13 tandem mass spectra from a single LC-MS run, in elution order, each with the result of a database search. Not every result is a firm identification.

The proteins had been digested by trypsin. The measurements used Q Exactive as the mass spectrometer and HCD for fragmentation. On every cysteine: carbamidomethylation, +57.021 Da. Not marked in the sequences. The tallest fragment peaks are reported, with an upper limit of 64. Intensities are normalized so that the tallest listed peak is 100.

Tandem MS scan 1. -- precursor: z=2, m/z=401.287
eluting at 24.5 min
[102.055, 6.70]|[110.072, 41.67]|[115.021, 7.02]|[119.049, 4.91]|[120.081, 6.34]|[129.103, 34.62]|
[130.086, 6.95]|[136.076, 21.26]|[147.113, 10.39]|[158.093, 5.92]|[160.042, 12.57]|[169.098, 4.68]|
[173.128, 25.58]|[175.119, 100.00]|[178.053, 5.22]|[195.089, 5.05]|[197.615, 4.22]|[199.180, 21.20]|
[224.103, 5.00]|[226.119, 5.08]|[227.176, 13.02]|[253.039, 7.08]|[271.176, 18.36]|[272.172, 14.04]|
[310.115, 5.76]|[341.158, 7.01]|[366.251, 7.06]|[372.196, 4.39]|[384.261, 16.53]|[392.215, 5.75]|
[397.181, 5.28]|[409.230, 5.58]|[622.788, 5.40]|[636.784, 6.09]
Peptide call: no peptide assigned

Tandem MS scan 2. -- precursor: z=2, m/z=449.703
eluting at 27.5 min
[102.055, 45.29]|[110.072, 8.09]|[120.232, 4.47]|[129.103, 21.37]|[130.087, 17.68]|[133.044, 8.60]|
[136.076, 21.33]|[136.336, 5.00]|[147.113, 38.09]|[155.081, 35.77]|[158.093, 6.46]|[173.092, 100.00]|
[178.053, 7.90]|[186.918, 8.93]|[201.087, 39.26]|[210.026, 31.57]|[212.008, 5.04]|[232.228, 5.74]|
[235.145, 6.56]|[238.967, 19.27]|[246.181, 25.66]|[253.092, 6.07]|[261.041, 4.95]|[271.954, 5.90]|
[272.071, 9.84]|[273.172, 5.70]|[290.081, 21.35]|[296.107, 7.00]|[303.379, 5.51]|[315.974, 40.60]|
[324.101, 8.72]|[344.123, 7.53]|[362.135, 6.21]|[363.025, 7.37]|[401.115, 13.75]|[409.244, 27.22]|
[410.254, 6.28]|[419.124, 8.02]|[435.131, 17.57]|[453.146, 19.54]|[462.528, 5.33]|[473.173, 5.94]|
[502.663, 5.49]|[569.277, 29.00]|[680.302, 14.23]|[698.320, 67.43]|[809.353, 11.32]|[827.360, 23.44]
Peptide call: AEECYVK
Probability correct: 98%
Competing matches: none
Formula: C38H59N9O14S
Ions assigned:
147.113  y1 +K
246.181  y2 +V
409.244  y3 +Y
569.277  y4 +C
698.320  y5 +E
827.360  y6 +E
201.087  b2 +AE
129.103  y1-18
130.087  y1-17
680.302  y5-18
809.353  y6-18
173.092  a2
272.071  int EC-18
290.081  int EC
296.107  int CY-28
324.101  int CY
401.115  int EEC-18
419.124  int EEC
435.131  int ECY-18
453.146  int ECY
102.055  immonium E
133.044  immonium C(cam)
136.076  immonium Y

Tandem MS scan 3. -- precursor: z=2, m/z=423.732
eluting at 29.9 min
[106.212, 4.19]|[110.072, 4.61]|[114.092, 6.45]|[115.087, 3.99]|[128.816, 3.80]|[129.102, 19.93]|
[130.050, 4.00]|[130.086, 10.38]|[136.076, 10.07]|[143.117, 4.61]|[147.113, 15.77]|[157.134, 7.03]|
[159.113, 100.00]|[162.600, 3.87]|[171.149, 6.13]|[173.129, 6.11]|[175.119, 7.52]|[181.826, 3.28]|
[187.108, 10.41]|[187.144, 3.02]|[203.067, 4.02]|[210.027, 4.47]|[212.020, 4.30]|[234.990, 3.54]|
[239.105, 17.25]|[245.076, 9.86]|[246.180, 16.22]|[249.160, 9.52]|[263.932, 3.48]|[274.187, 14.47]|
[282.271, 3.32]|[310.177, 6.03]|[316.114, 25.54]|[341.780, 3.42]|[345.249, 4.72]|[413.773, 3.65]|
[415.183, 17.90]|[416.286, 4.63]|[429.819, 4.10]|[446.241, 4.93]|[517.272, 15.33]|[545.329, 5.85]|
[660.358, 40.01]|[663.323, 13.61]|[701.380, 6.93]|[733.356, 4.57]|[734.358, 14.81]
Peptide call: SVDEAVVK
Probability correct: 95%
Competing matches: none
Formula: C36H63N9O14
Ions assigned:
147.113  y1 +K
246.180  y2 +V
345.249  y3 +V
416.286  y4 +A
545.329  y5 +E
660.358  y6 +D
187.108  b2 +SV
129.102  y1-18
130.086  y1-17
159.113  a2
245.076  int DE
316.114  int DEA
415.183  int VDEA

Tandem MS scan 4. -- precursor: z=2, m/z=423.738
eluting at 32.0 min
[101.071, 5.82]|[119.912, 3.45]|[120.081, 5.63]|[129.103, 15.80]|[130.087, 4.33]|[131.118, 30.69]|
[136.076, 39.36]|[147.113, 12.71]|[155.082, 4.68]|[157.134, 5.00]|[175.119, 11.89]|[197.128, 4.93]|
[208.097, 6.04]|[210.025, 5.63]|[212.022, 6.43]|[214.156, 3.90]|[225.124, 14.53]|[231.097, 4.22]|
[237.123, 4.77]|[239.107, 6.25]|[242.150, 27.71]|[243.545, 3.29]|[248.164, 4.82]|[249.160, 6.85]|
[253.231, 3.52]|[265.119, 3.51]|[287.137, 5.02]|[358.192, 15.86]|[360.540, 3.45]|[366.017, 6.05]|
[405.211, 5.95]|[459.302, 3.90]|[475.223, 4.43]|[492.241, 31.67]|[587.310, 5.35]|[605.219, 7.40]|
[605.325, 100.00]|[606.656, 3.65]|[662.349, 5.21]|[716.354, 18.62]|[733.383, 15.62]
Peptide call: LQLSTER
Probability correct: 90%
Competing matches: none
Formula: C35H63N11O13
Ions assigned:
175.119  y1 +R
405.211  y3 +TE
492.241  y4 +S
605.325  y5 +L
733.383  y6 +Q
242.150  b2 +LQ
287.137  y2-17
587.310  y5-18
716.354  y6-17
358.192  y6-18(2+)
225.124  b2-17
214.156  a2
231.097  int TE
101.071  immonium Q

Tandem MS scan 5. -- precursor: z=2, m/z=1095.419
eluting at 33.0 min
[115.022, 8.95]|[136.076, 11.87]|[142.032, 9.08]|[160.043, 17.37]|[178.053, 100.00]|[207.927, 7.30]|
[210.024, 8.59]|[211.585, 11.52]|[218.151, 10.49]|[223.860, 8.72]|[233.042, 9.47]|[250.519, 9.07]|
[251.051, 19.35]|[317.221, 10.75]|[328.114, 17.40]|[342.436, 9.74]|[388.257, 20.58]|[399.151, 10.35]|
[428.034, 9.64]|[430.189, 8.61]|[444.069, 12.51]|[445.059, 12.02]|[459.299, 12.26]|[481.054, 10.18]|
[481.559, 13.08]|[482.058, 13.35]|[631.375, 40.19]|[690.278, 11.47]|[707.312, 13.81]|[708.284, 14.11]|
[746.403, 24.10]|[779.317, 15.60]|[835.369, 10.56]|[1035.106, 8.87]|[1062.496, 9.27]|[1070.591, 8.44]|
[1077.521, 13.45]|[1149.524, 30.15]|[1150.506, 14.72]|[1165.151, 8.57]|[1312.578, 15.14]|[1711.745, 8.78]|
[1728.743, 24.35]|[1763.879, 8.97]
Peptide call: no confident match

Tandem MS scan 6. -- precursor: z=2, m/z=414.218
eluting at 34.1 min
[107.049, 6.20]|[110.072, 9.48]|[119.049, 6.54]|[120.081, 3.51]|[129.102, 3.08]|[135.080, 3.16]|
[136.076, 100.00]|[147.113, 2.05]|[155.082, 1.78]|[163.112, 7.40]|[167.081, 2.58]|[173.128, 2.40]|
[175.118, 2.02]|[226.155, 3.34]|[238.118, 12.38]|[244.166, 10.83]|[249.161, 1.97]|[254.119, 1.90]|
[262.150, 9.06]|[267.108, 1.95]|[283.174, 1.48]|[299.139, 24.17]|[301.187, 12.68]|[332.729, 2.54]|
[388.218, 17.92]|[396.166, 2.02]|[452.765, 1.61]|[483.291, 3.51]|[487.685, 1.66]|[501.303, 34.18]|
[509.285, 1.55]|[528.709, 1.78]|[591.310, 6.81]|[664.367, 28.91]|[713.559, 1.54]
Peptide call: YYLSGPK
Probability correct: 98%
Competing matches: none
Formula: C40H58N8O11
Ions assigned:
147.113  y1 +K
244.166  y2 +P
301.187  y3 +G
388.218  y4 +S
501.303  y5 +L
664.367  y6 +Y
129.102  y1-18
226.155  y2-18
283.174  y3-18
483.291  y5-18
299.139  a2
155.082  int GP
136.076  immonium Y

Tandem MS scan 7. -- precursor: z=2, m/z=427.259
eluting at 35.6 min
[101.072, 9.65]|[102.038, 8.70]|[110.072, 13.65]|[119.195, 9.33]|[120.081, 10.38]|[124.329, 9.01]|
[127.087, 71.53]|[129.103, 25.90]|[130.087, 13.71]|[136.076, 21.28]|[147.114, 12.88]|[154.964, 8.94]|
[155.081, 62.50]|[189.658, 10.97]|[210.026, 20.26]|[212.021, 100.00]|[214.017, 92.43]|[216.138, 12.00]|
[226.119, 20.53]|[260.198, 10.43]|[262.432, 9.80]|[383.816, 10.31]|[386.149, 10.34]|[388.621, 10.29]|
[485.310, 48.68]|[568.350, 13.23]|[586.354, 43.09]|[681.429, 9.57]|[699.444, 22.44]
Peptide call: GPLTPQIK
Probability correct: 90%
Competing matches: none
Formula: C39H68N10O11
Ions assigned:
147.114  y1 +K
260.198  y2 +I
485.310  y4 +PQ
586.354  y5 +T
699.444  y6 +L
155.081  b2 +GP
129.103  y1-18
130.087  y1-17
568.350  y5-18
681.429  y6-18
127.087  a2
226.119  int PQ
101.072  immonium Q

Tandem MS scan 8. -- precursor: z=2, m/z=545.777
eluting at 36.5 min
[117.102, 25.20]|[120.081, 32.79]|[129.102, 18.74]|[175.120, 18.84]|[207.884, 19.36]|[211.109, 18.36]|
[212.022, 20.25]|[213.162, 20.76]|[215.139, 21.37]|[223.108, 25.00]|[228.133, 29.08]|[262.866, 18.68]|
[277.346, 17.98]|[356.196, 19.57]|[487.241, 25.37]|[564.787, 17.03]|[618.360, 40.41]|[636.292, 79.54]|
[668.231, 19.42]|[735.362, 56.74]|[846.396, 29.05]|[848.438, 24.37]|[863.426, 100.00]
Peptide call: VQQVGCLMR
Probability correct: 85%
Competing matches: none
Formula: C44H79N15O13S2
Ions assigned:
175.120  y1 +R
636.292  y5
735.362  y6 +V
863.426  y7 +Q
228.133  b2 +VQ
356.196  b3 +Q
846.396  y7-17
211.109  b2-17

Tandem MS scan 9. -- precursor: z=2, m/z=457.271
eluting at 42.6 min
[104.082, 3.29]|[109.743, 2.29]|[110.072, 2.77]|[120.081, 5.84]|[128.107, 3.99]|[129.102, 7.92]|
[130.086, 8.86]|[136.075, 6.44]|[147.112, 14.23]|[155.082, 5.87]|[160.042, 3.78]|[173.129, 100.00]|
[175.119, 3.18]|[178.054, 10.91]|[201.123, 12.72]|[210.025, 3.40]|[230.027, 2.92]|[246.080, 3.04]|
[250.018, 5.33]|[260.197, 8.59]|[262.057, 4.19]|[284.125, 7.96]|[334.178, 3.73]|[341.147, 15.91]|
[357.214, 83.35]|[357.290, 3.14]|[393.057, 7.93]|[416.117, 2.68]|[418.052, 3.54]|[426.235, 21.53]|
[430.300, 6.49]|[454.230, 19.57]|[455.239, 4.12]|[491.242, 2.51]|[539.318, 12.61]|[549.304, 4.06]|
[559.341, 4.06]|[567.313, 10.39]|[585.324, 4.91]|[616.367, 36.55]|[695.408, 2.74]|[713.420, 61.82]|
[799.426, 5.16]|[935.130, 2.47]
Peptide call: LSPGPTTLK
Probability correct: 85%
Competing matches: none
Formula: C41H72N10O13
Ions assigned:
147.112  y1 +K
260.197  y2 +L
559.341  y5 +PTT
616.367  y6 +G
713.420  y7 +P
357.214  y7(2+)
201.123  b2 +LS
129.102  y1-18
130.086  y1-17
695.408  y7-18
173.129  a2
155.082  int PG
454.230  int PGPTT
567.313  int PGPTTL

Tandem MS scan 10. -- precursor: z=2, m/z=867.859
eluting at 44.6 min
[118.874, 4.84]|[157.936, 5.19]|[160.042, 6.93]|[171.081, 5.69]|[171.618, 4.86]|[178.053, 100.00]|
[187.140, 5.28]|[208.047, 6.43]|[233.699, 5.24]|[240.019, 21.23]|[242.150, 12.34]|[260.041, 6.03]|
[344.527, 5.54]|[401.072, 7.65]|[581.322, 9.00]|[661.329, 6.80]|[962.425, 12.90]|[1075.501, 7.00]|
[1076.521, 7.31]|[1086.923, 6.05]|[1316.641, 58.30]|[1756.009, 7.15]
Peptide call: no confident match

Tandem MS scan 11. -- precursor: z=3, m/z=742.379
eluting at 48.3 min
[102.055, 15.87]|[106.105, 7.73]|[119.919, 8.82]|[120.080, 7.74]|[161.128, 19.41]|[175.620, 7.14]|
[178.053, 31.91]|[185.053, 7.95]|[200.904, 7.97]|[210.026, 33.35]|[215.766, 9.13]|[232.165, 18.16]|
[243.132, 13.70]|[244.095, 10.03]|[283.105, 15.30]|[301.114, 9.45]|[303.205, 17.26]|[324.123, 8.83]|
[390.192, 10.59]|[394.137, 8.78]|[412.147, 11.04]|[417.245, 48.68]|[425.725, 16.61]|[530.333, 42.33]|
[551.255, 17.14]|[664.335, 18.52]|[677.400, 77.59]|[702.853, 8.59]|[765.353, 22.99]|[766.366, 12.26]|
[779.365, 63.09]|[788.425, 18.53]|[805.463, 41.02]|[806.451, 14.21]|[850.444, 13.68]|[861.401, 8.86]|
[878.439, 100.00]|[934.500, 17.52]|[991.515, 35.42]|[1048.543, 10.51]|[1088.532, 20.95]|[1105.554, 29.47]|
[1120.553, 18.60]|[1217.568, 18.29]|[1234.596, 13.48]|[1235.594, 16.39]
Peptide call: none found

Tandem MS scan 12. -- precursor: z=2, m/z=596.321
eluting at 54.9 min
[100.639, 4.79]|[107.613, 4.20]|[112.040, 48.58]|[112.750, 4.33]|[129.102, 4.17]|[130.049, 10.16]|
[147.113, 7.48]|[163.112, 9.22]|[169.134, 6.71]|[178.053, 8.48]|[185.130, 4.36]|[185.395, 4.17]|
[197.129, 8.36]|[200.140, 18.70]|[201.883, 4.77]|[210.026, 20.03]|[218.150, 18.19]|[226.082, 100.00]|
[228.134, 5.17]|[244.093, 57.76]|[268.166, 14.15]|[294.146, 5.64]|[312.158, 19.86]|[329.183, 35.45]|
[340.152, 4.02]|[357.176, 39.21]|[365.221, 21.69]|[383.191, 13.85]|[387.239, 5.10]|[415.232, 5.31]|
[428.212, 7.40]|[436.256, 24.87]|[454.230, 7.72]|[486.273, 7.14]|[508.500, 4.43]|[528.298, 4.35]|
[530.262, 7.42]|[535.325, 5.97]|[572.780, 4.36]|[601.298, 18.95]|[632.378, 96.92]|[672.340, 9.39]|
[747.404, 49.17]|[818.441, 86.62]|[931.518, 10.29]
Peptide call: none found

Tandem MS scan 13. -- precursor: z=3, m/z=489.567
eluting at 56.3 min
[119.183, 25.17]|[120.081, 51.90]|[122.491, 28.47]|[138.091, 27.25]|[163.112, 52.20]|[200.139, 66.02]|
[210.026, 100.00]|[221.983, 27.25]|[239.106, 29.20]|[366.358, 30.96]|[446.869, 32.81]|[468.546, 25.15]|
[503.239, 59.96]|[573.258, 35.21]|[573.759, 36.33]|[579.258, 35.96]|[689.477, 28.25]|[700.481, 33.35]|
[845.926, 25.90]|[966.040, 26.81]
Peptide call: unassigned